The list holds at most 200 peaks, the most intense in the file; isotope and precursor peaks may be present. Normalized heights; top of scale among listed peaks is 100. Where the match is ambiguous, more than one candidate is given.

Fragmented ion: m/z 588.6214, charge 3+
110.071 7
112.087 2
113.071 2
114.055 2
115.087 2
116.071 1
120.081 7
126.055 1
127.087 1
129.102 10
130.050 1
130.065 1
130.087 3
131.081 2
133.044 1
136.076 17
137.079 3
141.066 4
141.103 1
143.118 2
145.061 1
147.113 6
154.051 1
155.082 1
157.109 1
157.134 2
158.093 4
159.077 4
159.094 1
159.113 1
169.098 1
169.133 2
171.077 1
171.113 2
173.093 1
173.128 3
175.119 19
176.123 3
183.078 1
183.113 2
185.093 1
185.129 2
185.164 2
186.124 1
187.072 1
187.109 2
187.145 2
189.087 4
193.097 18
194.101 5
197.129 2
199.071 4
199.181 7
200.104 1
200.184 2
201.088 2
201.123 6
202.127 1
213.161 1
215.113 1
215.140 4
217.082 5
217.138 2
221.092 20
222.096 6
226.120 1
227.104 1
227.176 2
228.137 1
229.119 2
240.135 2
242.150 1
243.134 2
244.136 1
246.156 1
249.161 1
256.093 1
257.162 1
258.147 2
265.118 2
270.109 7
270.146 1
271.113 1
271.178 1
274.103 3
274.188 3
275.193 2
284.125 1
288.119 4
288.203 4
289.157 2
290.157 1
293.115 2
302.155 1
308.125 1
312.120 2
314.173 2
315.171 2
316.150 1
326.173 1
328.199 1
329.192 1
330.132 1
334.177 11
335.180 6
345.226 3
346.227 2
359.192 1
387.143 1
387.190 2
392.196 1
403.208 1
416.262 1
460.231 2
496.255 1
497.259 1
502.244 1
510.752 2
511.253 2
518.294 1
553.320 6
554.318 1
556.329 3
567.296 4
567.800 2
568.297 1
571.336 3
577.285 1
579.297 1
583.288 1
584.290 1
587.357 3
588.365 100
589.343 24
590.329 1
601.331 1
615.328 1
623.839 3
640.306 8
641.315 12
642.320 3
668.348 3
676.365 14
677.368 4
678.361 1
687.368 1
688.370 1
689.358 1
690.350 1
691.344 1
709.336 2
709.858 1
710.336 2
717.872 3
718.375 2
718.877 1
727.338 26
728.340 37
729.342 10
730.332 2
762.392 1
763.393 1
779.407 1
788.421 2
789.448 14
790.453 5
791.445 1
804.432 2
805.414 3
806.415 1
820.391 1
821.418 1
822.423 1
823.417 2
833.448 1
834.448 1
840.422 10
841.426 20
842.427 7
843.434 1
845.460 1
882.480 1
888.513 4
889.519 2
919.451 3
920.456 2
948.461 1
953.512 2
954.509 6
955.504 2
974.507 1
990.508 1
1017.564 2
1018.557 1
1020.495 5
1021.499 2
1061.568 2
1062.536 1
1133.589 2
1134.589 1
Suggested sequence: (ac)-ASEGMILTNHDHQIR (prob. 99%)
Mods: acetylation on the N-terminus | Explained intensity: 14% | Backbone bonds with an ion: 14 of 14 | Organism: Oryctolagus cuniculus | Precursor neutral mass: 1762.842 Da
Matched peaks: Imm-H 110.071; Imm-R-17 112.087; b1 114.055; y1-18 157.109; y1-17 158.093; a2 173.093; y1 175.119; y1 isotope 176.123; b2-18 183.078; b2 201.088; y2-17 271.178; y2 288.203; b3-18 312.120; b3 330.132; y6^2 403.208; y3 416.262; y7^2 460.231; y8-17^2 502.244; y8^2 510.752; y8^2 isotope 511.253; y4 553.320; y4 isotope 554.318; y9^2 567.296; y9^2 isotope 567.800; y9^2 2nd isotope 568.297; y10-17^2 615.328; y10^2 623.839; y5 668.348; y11^2 689.358; y12^2 717.872; y12^2 isotope 718.375; y12^2 2nd isotope 718.877; y6 805.414; y6 isotope 806.415; y7 919.451; y7 isotope 920.456; y8 1020.495; y8 isotope 1021.499; y9 1133.589; y9 isotope 1134.589
Likely interfering peptide: GYLISGSSYAR/2 at m/z 587.30, with b2 221.092; y2 246.156; b3 334.177; y4 496.255; y5 583.288; y6 640.306; y7 727.338; y8 840.422; y9 953.512

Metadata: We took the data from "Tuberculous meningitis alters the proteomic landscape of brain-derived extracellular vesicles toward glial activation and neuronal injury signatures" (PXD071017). Sample origin: Oryctolagus cuniculus. Recorded for this sample: material: brain-derived extracellular vesicles. Digestion was done with trypsin. The data come from Orbitrap Exploris 240.